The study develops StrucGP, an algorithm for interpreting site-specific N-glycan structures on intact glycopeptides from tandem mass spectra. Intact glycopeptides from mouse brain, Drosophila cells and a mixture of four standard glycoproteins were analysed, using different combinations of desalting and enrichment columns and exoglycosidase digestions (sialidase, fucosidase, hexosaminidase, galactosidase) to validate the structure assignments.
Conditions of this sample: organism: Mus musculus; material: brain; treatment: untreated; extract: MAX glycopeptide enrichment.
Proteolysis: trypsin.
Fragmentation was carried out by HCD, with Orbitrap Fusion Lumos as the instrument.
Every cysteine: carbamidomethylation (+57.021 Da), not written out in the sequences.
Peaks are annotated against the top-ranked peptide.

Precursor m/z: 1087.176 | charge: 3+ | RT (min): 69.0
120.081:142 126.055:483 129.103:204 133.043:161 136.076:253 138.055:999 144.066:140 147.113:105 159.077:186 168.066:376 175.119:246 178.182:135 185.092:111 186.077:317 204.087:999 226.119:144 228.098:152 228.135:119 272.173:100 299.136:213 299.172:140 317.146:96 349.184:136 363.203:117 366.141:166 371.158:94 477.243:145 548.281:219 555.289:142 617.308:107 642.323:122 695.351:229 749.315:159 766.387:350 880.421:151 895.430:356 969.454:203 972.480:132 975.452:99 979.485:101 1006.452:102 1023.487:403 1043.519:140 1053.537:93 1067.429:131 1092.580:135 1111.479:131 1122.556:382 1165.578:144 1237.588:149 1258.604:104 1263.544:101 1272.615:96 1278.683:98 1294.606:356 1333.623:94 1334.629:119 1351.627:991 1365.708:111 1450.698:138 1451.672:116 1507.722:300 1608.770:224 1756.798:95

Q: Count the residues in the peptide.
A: Residue count: 32.

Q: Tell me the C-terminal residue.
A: It is arginine (R).

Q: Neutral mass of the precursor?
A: A neutral mass of 3258.506 Da follows from (m/z − 1.00728) × 3.

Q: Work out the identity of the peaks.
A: 120.081 (imm F), 133.043 (imm C(cam)), 159.077 (b2), 175.119 (y1), 226.119 (int(PQ)), 228.098 (b3-H2O), 228.135 (int(VQ)), 299.136 (b4-H2O), 317.146 (b4), 349.184 (y3), 477.243 (y4), 548.281 (y5), 695.351 (y6), 766.387 (y7), 895.430 (y8), 1023.487 (y9), 1111.479 (b11), 1122.556 (y10), 1237.588 (y11), 1294.606 (y12), 1333.623 (y13-H2O), 1334.629 (y26-H2O++), 1351.627 (y13), 1450.698 (y14), 1507.722 (y15), 1608.770 (y16)

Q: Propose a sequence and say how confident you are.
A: SASACPTPTHTPQDSLTGVGGDVQEAFAQSSR
Match confidence: 0.99

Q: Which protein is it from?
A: Dystrobrevin alpha (Dtna, Q9D2N4, Mus musculus), residues 583 to 614.